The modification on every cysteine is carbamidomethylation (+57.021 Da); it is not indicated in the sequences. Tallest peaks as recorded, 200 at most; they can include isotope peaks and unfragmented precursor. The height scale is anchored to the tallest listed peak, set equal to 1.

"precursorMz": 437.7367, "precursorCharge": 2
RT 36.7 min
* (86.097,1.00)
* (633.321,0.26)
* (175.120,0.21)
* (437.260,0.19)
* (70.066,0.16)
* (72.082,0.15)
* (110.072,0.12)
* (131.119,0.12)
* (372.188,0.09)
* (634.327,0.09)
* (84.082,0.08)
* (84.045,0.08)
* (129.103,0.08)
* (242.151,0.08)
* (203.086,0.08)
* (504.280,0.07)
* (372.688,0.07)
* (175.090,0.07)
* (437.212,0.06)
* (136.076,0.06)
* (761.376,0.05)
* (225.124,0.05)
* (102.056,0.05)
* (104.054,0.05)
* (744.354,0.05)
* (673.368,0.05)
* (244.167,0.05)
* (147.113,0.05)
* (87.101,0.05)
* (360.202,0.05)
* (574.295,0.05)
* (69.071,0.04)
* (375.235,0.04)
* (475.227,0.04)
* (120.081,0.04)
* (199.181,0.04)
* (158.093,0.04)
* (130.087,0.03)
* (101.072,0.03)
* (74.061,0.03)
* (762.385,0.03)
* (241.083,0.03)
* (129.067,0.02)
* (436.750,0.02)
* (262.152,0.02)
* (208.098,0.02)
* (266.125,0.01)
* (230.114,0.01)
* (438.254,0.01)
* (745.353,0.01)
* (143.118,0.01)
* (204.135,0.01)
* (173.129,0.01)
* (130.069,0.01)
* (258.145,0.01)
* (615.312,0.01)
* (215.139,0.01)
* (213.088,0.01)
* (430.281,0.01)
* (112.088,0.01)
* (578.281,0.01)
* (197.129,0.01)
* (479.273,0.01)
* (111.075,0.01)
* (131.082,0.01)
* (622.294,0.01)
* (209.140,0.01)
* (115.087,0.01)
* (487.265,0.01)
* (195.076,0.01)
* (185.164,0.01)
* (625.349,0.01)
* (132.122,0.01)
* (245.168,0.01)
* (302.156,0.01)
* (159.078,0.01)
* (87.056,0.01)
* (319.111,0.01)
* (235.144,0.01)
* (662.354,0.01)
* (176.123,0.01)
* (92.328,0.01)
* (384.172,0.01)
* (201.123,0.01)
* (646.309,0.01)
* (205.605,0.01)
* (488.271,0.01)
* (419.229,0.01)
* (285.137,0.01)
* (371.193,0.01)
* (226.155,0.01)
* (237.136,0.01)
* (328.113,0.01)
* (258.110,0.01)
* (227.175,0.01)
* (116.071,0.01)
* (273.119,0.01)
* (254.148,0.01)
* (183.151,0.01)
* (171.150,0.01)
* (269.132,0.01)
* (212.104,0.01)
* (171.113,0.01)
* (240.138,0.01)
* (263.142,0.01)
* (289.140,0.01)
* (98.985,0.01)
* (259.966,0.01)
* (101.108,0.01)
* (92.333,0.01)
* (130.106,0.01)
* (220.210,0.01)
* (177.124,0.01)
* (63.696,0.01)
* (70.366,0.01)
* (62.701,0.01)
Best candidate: IQEESLR (0.75) / LQELESR (0.05)
The evidence is split between these peptides.
Fragment ions for the first candidate: 84.045 (immonium E-H2O), 86.097 (immonium L/I), 87.101 (immonium L/I M+1), 101.072 (immonium Q), 102.056 (immonium E), 112.088 (immonium R-NH3), 158.093 (y1-NH3), 173.129 (int. SL-CO), 175.120 (y1), 176.123 (y1 M+1), 201.123 (int. SL), 225.124 (b2-NH3), 230.114 (int. QE-CO), 242.151 (b2), 258.110 (int. QE), 371.193 (b3), 372.188 (y6-H2O++), 372.688 (y6-H2O++ M+1), 375.235 (y3), 504.280 (y4), 615.312 (y5-H2O), 633.321 (y5), 634.327 (y5 M+1), 744.354 (y6-NH3), 745.353 (y6-NH3 M+1), 761.376 (y6), 762.385 (y6 M+1)

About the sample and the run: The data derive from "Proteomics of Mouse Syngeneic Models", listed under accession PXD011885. Sample origin: Mus musculus. Lysis in 100 mM sodium carbonate; 20,000 g pellet as membrane fraction solubilised in RIPA; FASP digestion with trypsin/LysC; nano-LC C18 EASY-Spray column on Q Exactive, label-free (LFQ). The sample: strain: EL4; tumor type: T cell lymphoma; extract: membrane-enriched fraction. Proteins were cut into peptides with trypsin. Spectra were recorded on Q Exactive using HCD fragmentation.